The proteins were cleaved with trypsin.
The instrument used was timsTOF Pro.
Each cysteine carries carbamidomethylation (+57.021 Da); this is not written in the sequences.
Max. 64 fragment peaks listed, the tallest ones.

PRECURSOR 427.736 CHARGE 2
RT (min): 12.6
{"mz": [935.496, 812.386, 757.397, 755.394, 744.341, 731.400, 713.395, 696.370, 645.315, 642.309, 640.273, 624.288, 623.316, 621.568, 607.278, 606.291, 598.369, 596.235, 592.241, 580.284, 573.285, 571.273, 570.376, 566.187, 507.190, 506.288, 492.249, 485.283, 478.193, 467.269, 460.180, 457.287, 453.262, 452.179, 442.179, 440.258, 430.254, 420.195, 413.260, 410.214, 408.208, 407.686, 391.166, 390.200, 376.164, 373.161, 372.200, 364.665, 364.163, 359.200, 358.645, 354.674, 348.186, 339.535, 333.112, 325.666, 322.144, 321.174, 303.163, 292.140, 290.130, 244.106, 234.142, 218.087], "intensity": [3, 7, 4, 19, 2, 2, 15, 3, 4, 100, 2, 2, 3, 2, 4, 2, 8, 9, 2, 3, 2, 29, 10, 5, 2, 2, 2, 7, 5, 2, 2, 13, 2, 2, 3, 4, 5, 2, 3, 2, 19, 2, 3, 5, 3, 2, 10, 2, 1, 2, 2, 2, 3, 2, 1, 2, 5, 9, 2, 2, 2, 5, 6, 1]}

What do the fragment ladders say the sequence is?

The precursor, m/z 427.736 with charge state 2+, has neutral mass 853.457 Da.

For the y series, read from the C-terminus and start from water plus a proton (19.018):
y2 234.142: +215.124 = a gap, perhaps K + S
y3 321.174: +87.032 = S
y4 408.208: +87.034 = S
y5 571.273: +163.065 = Y
y6 642.309: +71.036 = A
y7 755.394: +113.085 = L/I
Difference between MH+ and the last y ion: 99.07 = V

So far the sequence reads VLAYSS(215.124 Da), with masses in place of the unread parts. Any L could be I.

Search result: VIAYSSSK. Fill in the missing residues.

215.124: SK, 215.127 by calculation
Calculated mass 853.455 Da; observed 853.457 Da.

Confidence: 99%
Matched peaks: {"y6": 642.309, "y5": 571.273, "y7": 755.394, "y4": 408.208, "y3": 321.174, "y2": 234.142, "y4-H2O": 390.200, "y3-H2O": 303.163, "y6-H2O": 624.288}